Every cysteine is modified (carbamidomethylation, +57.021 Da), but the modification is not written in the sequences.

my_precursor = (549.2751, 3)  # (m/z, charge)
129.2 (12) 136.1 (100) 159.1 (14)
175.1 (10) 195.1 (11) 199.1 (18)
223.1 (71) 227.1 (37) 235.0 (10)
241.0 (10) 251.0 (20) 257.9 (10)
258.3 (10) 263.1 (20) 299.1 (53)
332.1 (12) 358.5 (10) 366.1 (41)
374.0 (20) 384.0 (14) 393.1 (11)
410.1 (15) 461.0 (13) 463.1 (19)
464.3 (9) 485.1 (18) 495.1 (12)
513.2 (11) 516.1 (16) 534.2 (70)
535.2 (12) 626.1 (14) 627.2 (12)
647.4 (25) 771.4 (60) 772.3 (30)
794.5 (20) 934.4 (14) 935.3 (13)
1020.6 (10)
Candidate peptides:
* SYDFLPEFLASTQK (0.99)
Modifications: none
Elemental formula: C77H112N16O24
Precursor error: -0.0 ppm
Intensity explained: 55%
Backbone bonds with an ion: 8 of 13
Precursor neutral mass: 1644.803 Da
Fragment annotation:
ion	m/z
imm(Y)	136.1
a2	223.1
b2	251.0
b3	366.1
y4	463.1
a4	485.1
b4-H2O	495.1
b4	513.2
y5	534.2
y5 isotope	535.2
b5	626.1
y6	647.4
y13-H2O++ or y13-NH3++	771.4
y7	794.5
y9	1020.6

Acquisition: The digest was prepared with trypsin. For these spectra the fragmentation method was HCD. Fragment masses are of low resolution, good to about 0.5 m/z.